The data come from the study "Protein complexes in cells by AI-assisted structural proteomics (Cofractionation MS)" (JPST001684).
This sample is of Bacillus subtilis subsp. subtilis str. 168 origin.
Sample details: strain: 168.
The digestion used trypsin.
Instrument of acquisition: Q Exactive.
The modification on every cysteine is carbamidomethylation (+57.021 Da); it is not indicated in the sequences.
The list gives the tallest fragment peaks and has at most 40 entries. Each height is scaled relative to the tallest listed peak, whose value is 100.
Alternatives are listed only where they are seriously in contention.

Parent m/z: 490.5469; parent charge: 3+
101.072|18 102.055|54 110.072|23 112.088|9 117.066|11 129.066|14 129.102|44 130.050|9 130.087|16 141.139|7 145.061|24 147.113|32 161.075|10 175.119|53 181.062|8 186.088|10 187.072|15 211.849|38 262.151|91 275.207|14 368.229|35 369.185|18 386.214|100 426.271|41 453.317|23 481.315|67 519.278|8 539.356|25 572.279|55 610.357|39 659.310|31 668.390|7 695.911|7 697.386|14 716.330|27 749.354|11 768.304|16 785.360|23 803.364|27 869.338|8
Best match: AGQGMEM[Oxidation]TEDEKK (prob. 65%); or AGQGM[Oxidation]EMTEDEKK (prob. 25%)
Positional isomers that this scan does not fully resolve.
Protein: FMN-dependent NADH:quinone oxidoreductase 1 (azoR1, O35022); Observed mass: 1468.619 Da
Fragment ions under the best match:
m/z 147.113: y1
m/z 275.207: y2
m/z 519.278: y4
m/z 129.066: b2
m/z 129.102: y1-H2O
m/z 130.087: y1-NH3
m/z 101.072: a2
m/z 102.055: imm. E